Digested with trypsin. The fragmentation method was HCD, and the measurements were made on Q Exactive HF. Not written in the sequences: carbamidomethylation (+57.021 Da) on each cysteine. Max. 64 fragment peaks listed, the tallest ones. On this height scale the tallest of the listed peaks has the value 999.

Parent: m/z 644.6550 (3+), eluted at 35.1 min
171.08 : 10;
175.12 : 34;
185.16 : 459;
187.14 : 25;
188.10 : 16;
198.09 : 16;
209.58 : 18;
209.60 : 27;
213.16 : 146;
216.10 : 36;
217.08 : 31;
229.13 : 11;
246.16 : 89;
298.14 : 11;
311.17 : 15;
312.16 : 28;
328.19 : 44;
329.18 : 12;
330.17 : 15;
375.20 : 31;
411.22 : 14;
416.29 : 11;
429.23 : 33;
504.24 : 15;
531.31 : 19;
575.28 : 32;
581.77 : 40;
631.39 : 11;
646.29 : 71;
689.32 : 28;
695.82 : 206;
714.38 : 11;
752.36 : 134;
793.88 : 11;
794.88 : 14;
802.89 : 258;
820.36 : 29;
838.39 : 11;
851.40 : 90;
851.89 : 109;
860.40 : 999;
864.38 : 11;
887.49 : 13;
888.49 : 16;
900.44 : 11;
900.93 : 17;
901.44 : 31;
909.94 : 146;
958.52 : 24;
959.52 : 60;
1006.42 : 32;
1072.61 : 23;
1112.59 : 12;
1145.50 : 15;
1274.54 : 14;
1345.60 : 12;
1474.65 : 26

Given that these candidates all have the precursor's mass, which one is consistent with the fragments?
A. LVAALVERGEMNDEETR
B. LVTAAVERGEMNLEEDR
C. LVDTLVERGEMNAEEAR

Candidate C.

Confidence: near certain
Identified fragments:
- y_1+, 175.12
- a_2+, 185.16
- y_3++, 188.10
- b_2+, 213.16
- DT internal, 217.08
- y_2-NH3+, 229.13
- y_2+, 246.16
- DTL-H2O internal, 312.16
- b_3+, 328.19
- DTL internal, 330.17
- y_3+, 375.20
- b_4-H2O+, 411.22
- b_4+, 429.23
- y_4+, 504.24
- y_5+, 575.28
- y_10++, 581.77
- y_11++, 646.29
- y_6+, 689.32
- y_12++, 695.82
- y_13++, 752.36
- y_14-H2O++, 793.88
- y_14++, 802.89
- y_7+, 820.36
- y_15-H2O++, 851.40
- y_15-NH3++, 851.89
- y_15++, 860.40
- y_16-H2O++, 900.93
- y_16-H2O++ isotope, 901.44
- y_16++, 909.94
- y_9+, 1006.42
- b_10+, 1112.59
- y_10-NH3+, 1145.50
- y_11-NH3+, 1274.54